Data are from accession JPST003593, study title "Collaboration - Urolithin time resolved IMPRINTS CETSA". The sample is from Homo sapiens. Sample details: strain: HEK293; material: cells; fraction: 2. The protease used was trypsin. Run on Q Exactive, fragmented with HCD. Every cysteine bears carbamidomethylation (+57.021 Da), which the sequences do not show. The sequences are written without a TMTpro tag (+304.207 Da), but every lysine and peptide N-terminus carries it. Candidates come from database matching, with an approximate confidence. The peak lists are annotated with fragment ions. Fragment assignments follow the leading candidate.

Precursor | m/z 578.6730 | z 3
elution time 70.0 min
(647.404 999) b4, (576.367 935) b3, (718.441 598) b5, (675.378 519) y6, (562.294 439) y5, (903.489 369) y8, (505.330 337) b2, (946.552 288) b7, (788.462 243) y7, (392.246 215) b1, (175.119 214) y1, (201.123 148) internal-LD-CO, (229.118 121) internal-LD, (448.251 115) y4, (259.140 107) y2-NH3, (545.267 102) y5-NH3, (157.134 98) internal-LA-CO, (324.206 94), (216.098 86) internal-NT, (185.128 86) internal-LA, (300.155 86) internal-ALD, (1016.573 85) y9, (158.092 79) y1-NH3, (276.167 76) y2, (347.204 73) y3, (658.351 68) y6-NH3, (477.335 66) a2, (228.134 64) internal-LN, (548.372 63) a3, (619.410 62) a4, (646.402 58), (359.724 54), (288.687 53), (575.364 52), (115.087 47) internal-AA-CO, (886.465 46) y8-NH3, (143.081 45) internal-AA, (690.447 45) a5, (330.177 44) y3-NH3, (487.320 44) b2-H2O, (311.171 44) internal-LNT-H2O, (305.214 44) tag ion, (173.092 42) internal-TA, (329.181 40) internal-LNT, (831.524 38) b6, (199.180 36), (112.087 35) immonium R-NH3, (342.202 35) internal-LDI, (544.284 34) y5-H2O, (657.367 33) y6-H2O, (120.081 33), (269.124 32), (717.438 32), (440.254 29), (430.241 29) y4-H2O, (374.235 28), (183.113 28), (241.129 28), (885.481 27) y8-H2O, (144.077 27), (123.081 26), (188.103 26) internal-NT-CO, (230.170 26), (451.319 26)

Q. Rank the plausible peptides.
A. SLAAALDILNTATR
Match probability: 99%
Lower-ranked matches: n/a

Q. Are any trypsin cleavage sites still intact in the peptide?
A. Zero.

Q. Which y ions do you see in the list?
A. y1, y2, y3, y4, y5, y6, y7, y8 and y9.

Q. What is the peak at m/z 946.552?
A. The ion b7 gives the peak at m/z 946.552; it corresponds to the first 7 residues (SLAAALD), charge 1+.